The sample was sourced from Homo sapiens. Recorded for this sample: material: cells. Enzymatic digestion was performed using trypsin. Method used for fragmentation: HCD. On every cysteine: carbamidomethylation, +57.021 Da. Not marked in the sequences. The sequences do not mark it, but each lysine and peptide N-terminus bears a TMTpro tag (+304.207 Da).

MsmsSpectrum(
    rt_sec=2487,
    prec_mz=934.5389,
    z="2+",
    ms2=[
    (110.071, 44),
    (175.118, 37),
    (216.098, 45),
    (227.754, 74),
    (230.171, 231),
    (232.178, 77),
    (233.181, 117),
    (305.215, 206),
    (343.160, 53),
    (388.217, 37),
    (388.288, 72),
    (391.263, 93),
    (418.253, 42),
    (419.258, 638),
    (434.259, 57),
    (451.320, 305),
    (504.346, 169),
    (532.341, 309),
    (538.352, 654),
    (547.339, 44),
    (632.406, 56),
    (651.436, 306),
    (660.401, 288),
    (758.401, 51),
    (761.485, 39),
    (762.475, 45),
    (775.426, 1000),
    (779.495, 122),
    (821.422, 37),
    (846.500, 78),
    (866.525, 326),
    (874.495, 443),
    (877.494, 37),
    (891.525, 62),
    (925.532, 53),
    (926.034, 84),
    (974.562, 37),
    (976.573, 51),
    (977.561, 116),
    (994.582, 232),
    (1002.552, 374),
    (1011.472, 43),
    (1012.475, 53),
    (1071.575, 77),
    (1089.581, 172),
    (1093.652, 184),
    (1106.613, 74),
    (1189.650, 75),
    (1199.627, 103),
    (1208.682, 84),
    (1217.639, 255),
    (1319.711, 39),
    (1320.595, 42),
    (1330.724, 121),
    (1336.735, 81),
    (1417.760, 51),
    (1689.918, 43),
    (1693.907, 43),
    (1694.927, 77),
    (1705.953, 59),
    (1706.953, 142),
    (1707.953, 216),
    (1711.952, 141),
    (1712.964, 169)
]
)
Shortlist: {"NIQDVQSQISK": "secure, 99%"}
PTMs: only the fixed ones
Elemental formula: C68[13C]14H140N18[15N]4O26
Monoisotopic mass: 1867.0660 Da
Precursor error: -1.5 ppm
Bond coverage: 10 of 10
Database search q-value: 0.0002
Protein match: Nesprin-2 (SYNE2, Q8WXH0)
Observed mass: 1867.063 Da
Residues whose order the peaks leave open: none
Annotated peaks: 216.10 = internal QS; 305.22 = whole tag; 343.16 = internal QDV; 391.26 = a1; 419.26 = b1; 451.32 = y1; 504.35 = a2; 532.34 = b2; 538.35 = y2; 632.41 = a3; 651.44 = y3; 660.40 = b3; 758.40 = b4-NH3; 761.49 = y4-H2O; 762.48 = y4-NH3; 775.43 = b4; 779.50 = y4; 846.50 = a5; 866.53 = y5; 874.50 = b5; 925.53 = p-H2O++; 926.03 = p-NH3++; 974.56 = a6; 976.57 = y6-H2O; 977.56 = y6-NH3; 994.58 = y6; 1002.55 = b6; 1071.58 = b7-H2O; 1089.58 = b7; 1093.65 = y7; 1189.65 = a8; 1199.63 = b8-H2O; 1208.68 = y8; 1217.64 = b8; 1319.71 = y9-NH3; 1330.72 = b9; 1336.74 = y9; 1417.76 = b10